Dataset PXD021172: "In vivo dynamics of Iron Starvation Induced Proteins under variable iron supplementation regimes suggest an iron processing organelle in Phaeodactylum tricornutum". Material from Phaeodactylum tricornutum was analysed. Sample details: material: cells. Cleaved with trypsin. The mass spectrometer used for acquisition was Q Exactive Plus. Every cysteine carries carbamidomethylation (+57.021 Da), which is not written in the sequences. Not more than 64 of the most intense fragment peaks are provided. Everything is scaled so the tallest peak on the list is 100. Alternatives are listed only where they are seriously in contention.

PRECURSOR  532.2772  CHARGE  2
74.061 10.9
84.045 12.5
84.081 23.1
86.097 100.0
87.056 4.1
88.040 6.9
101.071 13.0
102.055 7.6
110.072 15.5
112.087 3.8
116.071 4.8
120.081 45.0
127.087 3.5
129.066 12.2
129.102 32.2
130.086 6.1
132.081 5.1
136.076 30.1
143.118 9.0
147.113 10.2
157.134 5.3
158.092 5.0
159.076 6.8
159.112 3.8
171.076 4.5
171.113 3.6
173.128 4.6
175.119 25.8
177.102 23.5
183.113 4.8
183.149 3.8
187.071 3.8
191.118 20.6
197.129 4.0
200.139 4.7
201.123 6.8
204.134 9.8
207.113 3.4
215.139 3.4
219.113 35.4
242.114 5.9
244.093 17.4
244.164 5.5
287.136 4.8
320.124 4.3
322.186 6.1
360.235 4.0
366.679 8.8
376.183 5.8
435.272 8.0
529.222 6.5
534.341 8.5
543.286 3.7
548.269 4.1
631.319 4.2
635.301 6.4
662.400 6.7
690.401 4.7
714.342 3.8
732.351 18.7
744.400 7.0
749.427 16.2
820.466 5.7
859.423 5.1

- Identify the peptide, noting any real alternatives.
  AGDASQVLFR, 90%

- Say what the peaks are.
  175.119 y1; 322.186 y2; 435.272 y3; 534.341 y4; 662.400 y5; 749.427 y6; 820.466 y7; 129.066 b2; 244.093 b3; 158.092 y1-NH3; 101.071 a2; 287.136 ASQ internal; 84.045 Imm-Q-NH3; 86.097 Imm-L/I; 88.040 Imm-D; 112.087 Imm-R-NH3; 120.081 Imm-F

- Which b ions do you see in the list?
  b2 and b3.

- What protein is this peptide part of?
  EF-hand domain-containing protein (PTTT1_LOCUS40557, A0A8J9SBP6), residues 137 to 146.